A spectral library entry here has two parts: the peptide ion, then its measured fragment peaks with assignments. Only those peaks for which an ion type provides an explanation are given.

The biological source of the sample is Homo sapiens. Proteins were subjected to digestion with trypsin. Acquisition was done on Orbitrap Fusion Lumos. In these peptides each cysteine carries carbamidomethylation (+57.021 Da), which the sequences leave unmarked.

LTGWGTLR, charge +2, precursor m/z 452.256
159.092, 15% (imm W) / 175.119, 35% (y1) / 187.144, 34% (a2) / 197.128, 10% (b2-H2O) / 215.139, 20% (b2) / 254.150, 8% (b3-H2O) / 446.272, 36% (y4) / 632.349, 13% (y5) / 689.372, 100% (y6) / 790.420, 45% (y7)
Confidence: very high

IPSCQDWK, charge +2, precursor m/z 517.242
129.102, 7% (y1-H2O) / 130.086, 3% (y1-NH3) / 133.043, 2% (imm C(cam)) / 147.113, 8% (y1) / 157.097, 3% (internal-PS-CO) / 159.092, 3% (imm W) / 183.149, 8% (a2) / 185.092, 4% (internal-PS) / 211.144, 6% (b2) / 316.165, 4% (y2-NH3) /
333.192, 40% (y2) / 404.122, 3% (internal-CQD) / 448.218, 3% (y3) / 451.694, 2% (y7-H2O 2+) / 460.700, 100% (y7 2+) / 491.156, 3% (internal-SCQD) / 576.276, 3% (y4) / 588.208, 29% (internal-PSCQD) / 701.292, 17% (b6) / 736.307, 9% (y5) /
774.286, 3% (internal-PSCQDW) / 823.340, 39% (y6) / 902.380, 2% (y7-H2O) / 920.393, 50% (y7)
Confidence: very high